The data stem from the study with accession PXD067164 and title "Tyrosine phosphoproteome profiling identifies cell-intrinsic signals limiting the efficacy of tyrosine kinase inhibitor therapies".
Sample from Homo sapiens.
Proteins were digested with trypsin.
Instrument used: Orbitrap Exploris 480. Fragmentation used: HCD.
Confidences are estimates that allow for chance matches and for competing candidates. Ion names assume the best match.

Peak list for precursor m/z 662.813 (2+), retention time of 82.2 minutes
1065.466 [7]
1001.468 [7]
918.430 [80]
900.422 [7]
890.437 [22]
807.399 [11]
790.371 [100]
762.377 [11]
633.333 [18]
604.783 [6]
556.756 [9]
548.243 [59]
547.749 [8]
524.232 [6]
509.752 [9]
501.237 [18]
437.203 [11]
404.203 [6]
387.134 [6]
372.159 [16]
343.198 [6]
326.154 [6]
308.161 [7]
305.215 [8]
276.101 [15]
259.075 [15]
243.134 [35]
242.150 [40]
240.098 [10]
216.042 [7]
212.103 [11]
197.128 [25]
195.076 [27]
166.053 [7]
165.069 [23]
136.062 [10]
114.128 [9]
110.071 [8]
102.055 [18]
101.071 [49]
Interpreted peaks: 548.243 -> b1; 790.371 -> b3; 918.430 -> b4; 1065.466 -> b5; 242.150 -> y2-H2O; 243.134 -> y2-NH3; 343.198 -> y3-CH4SO; 900.422 -> b4-H2O; 1001.468 -> b5-CH4SO; 633.333 -> a2; 762.377 -> a3; 890.437 -> a4; 276.101 -> int. QM(ox); 101.071 -> imm(Q); 102.055 -> imm(E); 216.042 -> imm(Y(ph)); 305.215 -> cleaved tag
Possible identities:
* (tmtpro)-Y(ph)LEQM(ox)QI, very high
Formula: C49[13C]7H91N10[15N]2O20PS; Bonds covered: 4 of 6; From protein: Amyloid beta precursor like protein 2 (APLP2, Q06481); Protein positions: 757-763